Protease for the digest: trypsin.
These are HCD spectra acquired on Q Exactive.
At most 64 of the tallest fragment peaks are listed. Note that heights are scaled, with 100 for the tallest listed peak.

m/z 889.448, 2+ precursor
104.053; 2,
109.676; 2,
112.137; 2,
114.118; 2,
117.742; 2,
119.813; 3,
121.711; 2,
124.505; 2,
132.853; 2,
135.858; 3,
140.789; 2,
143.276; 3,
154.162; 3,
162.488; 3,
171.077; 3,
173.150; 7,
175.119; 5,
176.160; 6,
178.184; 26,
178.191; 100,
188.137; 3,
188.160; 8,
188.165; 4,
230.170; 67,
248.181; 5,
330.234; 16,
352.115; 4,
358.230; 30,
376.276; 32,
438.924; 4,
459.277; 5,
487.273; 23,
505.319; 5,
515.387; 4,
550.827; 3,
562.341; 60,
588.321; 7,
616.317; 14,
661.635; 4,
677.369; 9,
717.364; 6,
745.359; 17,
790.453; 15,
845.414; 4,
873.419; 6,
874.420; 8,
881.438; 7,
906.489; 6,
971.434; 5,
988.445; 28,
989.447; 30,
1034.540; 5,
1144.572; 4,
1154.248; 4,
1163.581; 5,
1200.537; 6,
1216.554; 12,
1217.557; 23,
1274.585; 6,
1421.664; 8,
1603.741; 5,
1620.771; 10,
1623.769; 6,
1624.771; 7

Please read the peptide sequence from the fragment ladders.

Precursor (2+) at m/z 889.448: neutral mass 1776.881 Da.

y ions in order from the C-terminus, measured from water plus a proton (19.018):
y1 376.276: +357.258 = K(+229.16)
y2 505.319: +129.043 = E
y3 562.341: +57.022 = G
y4 677.369: +115.028 = D
y5 790.453: +113.084 = L/I
The gap from the last y ion to the whole peptide (MH+) is 987.44, which corresponds to a stretch that the mass alone does not identify

b-ion series, N-terminus onward, starting at 1.007 (a proton):
b1 358.230: +357.223 = Q with the terminal +229.16
b2 487.273: +129.043 = E
b3 616.317: +129.044 = E
b4 745.359: +129.042 = E
b5 873.419: +128.060 = Q
b6 988.445: +115.026 = D
b8 1216.554: +228.109 = possibly D + L/I, or E + V, or M + P (order not shown)
Interval from the last b ion to the full peptide (MH+ less H2O): 543.32 = possibly K(+229.16) + W (order not shown)

Sequence matched: (tmt)-QEEEQDLDGEK(tmt) (theoretical mass 1776.878 Da). Caveat: nothing in these steps tells L from I.

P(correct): 0.99
Fragment matches: {"tag ion": 230.170, "y3": 562.341, "y1": 376.276, "b1": 358.230, "b6 isotope": 989.447, "b6": 988.445, "b2": 487.273, "b4": 745.359, "a1": 330.234, "y5": 790.453, "b3": 616.317, "b8": 1216.554, "y4": 677.369, "a3": 588.321, "a4": 717.364, "b5": 873.419, "y2": 505.319, "a2": 459.277, "y8-H2O": 1144.572}